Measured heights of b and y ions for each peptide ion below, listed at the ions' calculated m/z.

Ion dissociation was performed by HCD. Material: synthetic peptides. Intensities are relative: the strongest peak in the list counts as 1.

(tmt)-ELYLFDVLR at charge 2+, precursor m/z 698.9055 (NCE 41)
```text
1222.692;0.040 <b8+>
1109.608;0.080 <b7+>
1038.598;0.250 <y8+>
1010.540;0.930 <b6+>
925.514;0.150 <y7+>
895.513;0.100 <b5+>
762.451;0.100 <y6+>
748.444;0.550 <b4+>
649.367;0.070 <y5+>
635.360;0.730 <b3+>
502.298;0.080 <y4+>
472.297;0.440 <b2+>
387.271;1.000 <y3+>
359.213;0.610 <b1+>
288.203;0.100 <y2+>
175.119;0.850 <y1+>
```

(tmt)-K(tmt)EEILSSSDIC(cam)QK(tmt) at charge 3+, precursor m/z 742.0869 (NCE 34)
```text
1447.804;0.050 <b9+>
1379.740;0.020 <y10+>
1266.656;0.050 <y9+>
1158.714;0.020 <b6+>
1153.572;0.110 <y8+>
1071.681;0.050 <b5+>
1066.540;0.080 <y7+>
979.508;0.070 <y6+>
958.597;0.060 <b4+>
924.992;0.020 <b12++>
892.476;0.090 <y5+>
860.963;0.040 <b11++>
845.513;0.080 <b3+>
780.948;0.120 <b10++>
777.449;0.210 <y4+>
724.406;1.000 <b9++>
716.471;0.030 <b2+>
666.892;0.080 <b8++>
664.365;0.540 <y3+>
623.376;0.140 <b7++>
587.428;0.040 <b1+>
579.860;0.350 <b6++>
536.344;0.580 <b5++>
504.334;0.310 <y2+>
479.802;0.550 <b4++>
423.260;0.860 <b3++>
389.228;0.010 <y4++>
376.276;0.400 <y1+>
358.739;0.140 <b2++>
332.686;0.100 <y3++>
294.218;0.040 <b1++>
```

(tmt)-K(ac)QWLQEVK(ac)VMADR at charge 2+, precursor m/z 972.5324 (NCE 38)
```text
1416.730;0.080 <y11+>
1353.773;0.040 <b8+>
1230.651;0.090 <y10+>
1183.667;0.130 <b7+>
1117.567;0.110 <y9+>
1084.599;0.170 <b6+>
989.508;0.090 <y8+>
955.556;0.140 <b5+>
860.466;0.140 <y7+>
827.498;0.240 <b4+>
761.397;0.110 <y6+>
714.414;0.300 <b3+>
591.292;0.130 <y5+>
542.803;0.050 <b6++>
528.334;0.710 <b2+>
492.223;0.150 <y4+>
400.276;0.930 <b1+>
381.202;0.040 <y6++>
361.183;0.110 <y3+>
290.146;0.070 <y2+>
175.119;1.000 <y1+>
```

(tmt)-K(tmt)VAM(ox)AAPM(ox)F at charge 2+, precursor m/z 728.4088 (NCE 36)
```text
1046.643;0.370 <b6+>
975.606;0.210 <b5+>
904.569;0.080 <b4+>
757.534;0.120 <b3+>
686.497;0.090 <b2+>
645.869;0.070 <b8++>
587.428;0.160 <b1+>
572.352;0.100 <b7++>
523.825;1.000 <b6++>
488.307;0.500 <b5++>
481.212;0.040 <y4+>
452.788;0.210 <b4++>
410.174;1.000 <y3+>
313.122;0.220 <y2+>
```

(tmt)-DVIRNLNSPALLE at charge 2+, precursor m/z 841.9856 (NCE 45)
```text
1338.774;0.070 <y12+>
1309.743;0.120 <b10+>
1239.706;0.060 <y11+>
1238.705;0.050 <b9+>
1141.653;0.090 <b8+>
1126.621;0.050 <y10+>
1054.621;0.140 <b7+>
940.578;0.060 <b6+>
827.494;0.090 <b5+>
713.451;0.120 <b4+>
711.917;0.140 <b11++>
655.375;0.860 <b10++>
620.356;0.300 <y11++>
619.856;0.700 <b9++>
571.330;0.600 <b8++>
542.318;0.090 <y5+>
527.814;0.610 <b7++>
470.793;0.090 <b6++>
445.266;0.070 <y4+>
444.266;0.740 <b2+>
374.229;0.020 <y3+>
345.197;1.000 <b1+>
261.145;0.300 <y2+>
148.060;0.280 <y1+>
```

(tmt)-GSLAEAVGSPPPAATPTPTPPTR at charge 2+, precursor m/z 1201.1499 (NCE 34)
```text
1914.992;0.020 <y20+>
1843.955;0.020 <y19+>
1714.912;0.080 <y18+>
1643.875;0.110 <y17+>
1544.807;0.370 <y16+>
1535.827;0.040 <b15+>
1487.785;0.120 <y15+>
1434.779;0.030 <b14+>
1400.753;1.000 <y14+>
1363.742;0.020 <b13+>
1303.700;0.220 <y13+>
1206.648;0.110 <y12+>
1109.595;0.020 <y11+>
1098.599;0.030 <b10+>
1038.558;0.050 <y10+>
1001.547;0.990 <b9+>
967.521;0.120 <y9+>
914.514;0.380 <b8+>
866.473;0.200 <y8+>
857.493;0.620 <b7+>
822.441;0.020 <y17++>
758.425;0.750 <b6+>
700.880;0.160 <y14++>
687.387;0.640 <b5+>
668.373;0.090 <y6+>
652.354;0.070 <y13++>
558.345;0.300 <b4+>
487.308;0.230 <b3+>
470.272;0.190 <y4+>
374.224;0.120 <b2+>
373.219;0.030 <y3+>
287.192;0.050 <b1+>
175.119;0.030 <y1+>
```

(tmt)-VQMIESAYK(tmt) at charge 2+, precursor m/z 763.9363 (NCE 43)
```text
917.496;0.080 <b6+>
830.464;0.170 <b5+>
826.451;0.100 <y5+>
701.422;0.160 <b4+>
697.408;0.170 <y4+>
610.376;0.120 <y3+>
588.338;0.510 <b3+>
539.339;0.240 <y2+>
457.297;1.000 <b2+>
376.276;0.350 <y1+>
329.239;0.780 <b1+>
```

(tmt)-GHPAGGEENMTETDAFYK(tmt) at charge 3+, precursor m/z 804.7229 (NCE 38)
```text
1203.609;0.100 <y8+>
1102.562;0.090 <y7+>
1078.511;0.170 <b9+>
973.519;0.240 <y6+>
964.469;0.110 <b8+>
872.472;0.190 <y5+>
835.426;0.210 <b7+>
757.445;0.390 <y4+>
706.383;0.110 <b6+>
686.407;0.480 <y3+>
655.803;0.080 <b11++>
649.362;0.070 <b5+>
605.280;0.210 <b10++>
592.340;0.290 <b4+>
539.759;1.000 <b9++>
539.339;0.740 <y2+>
521.303;0.060 <b3+>
482.738;0.380 <b8++>
424.251;0.990 <b2+>
418.217;0.420 <b7++>
376.276;0.740 <y1+>
353.695;0.120 <b6++>
325.185;0.090 <b5++>
296.674;0.070 <b4++>
287.192;0.150 <b1+>
261.155;0.050 <b3++>
```